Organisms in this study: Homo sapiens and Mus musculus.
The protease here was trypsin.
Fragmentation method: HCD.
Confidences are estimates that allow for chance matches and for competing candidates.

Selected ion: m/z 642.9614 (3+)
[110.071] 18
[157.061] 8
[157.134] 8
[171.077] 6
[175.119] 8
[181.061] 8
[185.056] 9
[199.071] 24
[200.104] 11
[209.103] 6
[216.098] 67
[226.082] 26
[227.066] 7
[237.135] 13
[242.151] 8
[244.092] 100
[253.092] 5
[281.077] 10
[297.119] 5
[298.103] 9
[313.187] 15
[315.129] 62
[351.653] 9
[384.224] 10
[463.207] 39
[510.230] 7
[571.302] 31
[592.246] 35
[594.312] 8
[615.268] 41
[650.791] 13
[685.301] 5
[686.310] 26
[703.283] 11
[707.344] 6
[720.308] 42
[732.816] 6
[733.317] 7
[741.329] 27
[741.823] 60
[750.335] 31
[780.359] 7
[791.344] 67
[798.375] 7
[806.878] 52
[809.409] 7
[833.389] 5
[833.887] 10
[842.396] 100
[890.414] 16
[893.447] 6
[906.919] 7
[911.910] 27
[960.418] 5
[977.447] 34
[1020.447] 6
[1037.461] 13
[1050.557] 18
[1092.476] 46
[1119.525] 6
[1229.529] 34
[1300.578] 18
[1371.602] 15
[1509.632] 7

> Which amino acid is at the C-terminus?
Arginine, written R.

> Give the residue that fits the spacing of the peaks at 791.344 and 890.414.
Observed 99.070, residue mass 99.068, matched to valine (V).

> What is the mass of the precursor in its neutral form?
A neutral mass of 1925.862 Da follows from (m/z − 1.00728) × 3.

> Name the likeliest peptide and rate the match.
NEAIQAAHDSVAQEGQCR (near certain, 99%)

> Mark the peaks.
m/z 110.071: imm. H
m/z 175.119: y1
m/z 200.104: QA internal
m/z 209.103: AH internal
m/z 216.098: a2
m/z 226.082: b2-H2O
m/z 227.066: b2-NH3
m/z 242.151: IQ internal
m/z 244.092: b2
m/z 253.092: HD internal
m/z 297.119: b3-H2O
m/z 298.103: b3-NH3
m/z 313.187: AIQ internal
m/z 315.129: b3
m/z 351.653: y6-H2O++
m/z 384.224: AIQA internal
m/z 463.207: y4
m/z 510.230: b10-H2O++
m/z 592.246: y5
m/z 615.268: y11++
m/z 650.791: y12++
m/z 686.310: y13++
m/z 703.283: y6-NH3
m/z 720.308: y6
m/z 741.329: y14-H2O++
m/z 741.823: y14-NH3++
m/z 750.335: y14++
m/z 791.344: y7
m/z 798.375: y15-NH3++
m/z 806.878: y15++
m/z 833.389: y16-H2O++
m/z 833.887: y16-NH3++
m/z 842.396: y16++
m/z 890.414: y8
m/z 906.919: y17++
m/z 960.418: y9-NH3
m/z 977.447: y9
m/z 1020.447: b10-NH3
m/z 1037.461: b10
m/z 1092.476: y10
m/z 1229.529: y11
m/z 1300.578: y12
m/z 1371.602: y13

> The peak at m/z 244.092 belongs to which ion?
m/z 244.092 is identified as b2, representing the first 2 residues (NE), charge 1+.

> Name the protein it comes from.
Ubiquitin carboxyl-terminal hydrolase isozyme L1 (Uchl1, Q9R0P9, Mus musculus), residues 136 to 153.

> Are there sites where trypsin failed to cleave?
Missed cleavages: none.

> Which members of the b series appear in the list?
b2, b3 and b10.